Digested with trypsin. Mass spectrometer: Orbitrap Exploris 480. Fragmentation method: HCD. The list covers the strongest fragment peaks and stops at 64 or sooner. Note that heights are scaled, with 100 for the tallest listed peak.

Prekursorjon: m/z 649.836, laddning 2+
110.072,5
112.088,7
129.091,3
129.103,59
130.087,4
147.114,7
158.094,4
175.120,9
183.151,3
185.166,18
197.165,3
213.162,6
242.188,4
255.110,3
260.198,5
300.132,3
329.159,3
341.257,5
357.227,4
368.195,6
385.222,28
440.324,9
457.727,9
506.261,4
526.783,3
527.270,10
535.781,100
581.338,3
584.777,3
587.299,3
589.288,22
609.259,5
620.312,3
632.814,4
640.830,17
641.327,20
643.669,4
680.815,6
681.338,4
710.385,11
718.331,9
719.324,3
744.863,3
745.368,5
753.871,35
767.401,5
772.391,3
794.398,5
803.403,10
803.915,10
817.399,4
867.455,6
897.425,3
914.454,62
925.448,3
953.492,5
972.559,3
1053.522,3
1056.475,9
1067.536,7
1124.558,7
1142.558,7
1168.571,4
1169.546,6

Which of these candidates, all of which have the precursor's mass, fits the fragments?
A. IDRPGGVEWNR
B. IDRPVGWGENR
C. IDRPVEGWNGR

Choice C, IDRPVEGWNGR.

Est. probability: 0.99
Fragment matches: 175.120: y1 +R; 589.288: y5; 718.331: y6 +E; 817.399: y7 +V; 914.454: y8 +P; 457.727: y8^2; 535.781: y9^2 +R; 385.222: b3 +IDR; 581.338: b5 +PV; 710.385: b6 +E; 767.401: b7 +G; 953.492: b8 +W; 1067.536: b9 +N; 1124.558: b10 +G; 158.094: y1-17; 329.159: y3-17; 897.425: y8-17; 1053.522: y9-17; 527.270: y9-17^2; 584.777: y10-17^2; 368.195: b3-17; 357.227: a3; 640.830: p-18^2; 641.327: p-17^2; 112.088: imm R-17